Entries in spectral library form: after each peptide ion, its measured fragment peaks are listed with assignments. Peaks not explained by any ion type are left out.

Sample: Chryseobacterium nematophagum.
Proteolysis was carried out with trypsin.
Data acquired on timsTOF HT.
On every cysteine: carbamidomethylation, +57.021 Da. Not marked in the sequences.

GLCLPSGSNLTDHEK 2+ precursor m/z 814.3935
274.125 | 21 <int. LC>
276.159 | 11 <y2>
303.147 | 45 <a3>
331.142 | 285 <b3>
413.216 | 61 <y3>
444.231 | 30 <b4>
528.240 | 37 <y4>
541.277 | 31 <b5>
583.782 | 25 <y11-H2O(2+)>
629.293 | 35 <y5>
649.327 | 44 <y12(2+)>
729.339 | 117 <y13(2+)>
742.380 | 13 <y6>
943.459 | 26 <y8>
1000.472 | 32 <y9>
1087.504 | 70 <y10>
1166.544 | 36 <y11-H2O>
1167.523 | 18 <y11-NH3>
1184.559 | 1000 <y11>
1280.635 | 14 <y12-NH3>
1297.631 | 76 <y12>
1457.670 | 138 <y13>
1627.773 | 389 <precursor>
Match confidence: high

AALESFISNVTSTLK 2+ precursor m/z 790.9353
243.133 | 54 <int. LE>
256.167 | 35 <b3>
314.170 | 24 <int. ALE>
346.137 | 37 <int. ESF-H2O>
357.213 | 112 <a4>
361.244 | 27 <y3>
364.154 | 28 <int. ESF>
385.209 | 133 <b4>
448.273 | 98 <y4>
454.232 | 27 <b5-H2O>
472.241 | 113 <b5>
477.235 | 35 <int. LESF>
549.326 | 216 <y5>
589.831 | 19 <y11-H2O(2+)>
590.313 | 69 <y11-NH3(2+)>
590.330 | 21 <y11-H2O(2+) iso1>
601.295 | 118 <b6-H2O>
619.307 | 212 <b6>
648.395 | 82 <y6>
714.378 | 50 <b7-H2O>
719.896 | 79 <y13(2+)>
732.391 | 96 <b7>
762.435 | 172 <y7>
819.434 | 30 <b8>
832.442 | 32 <y8-NH3>
849.468 | 1000 <y8>
915.460 | 23 <b9-H2O>
944.535 | 30 <y9-H2O>
962.553 | 700 <y9>
1032.542 | 24 <b10>
1092.591 | 19 <y10-NH3>
1109.623 | 272 <y10>
1178.647 | 36 <y11-H2O>
1196.651 | 432 <y11>
1307.677 | 40 <y12-H2O>
1325.695 | 236 <y12>
1438.780 | 76 <y13>
Match confidence: high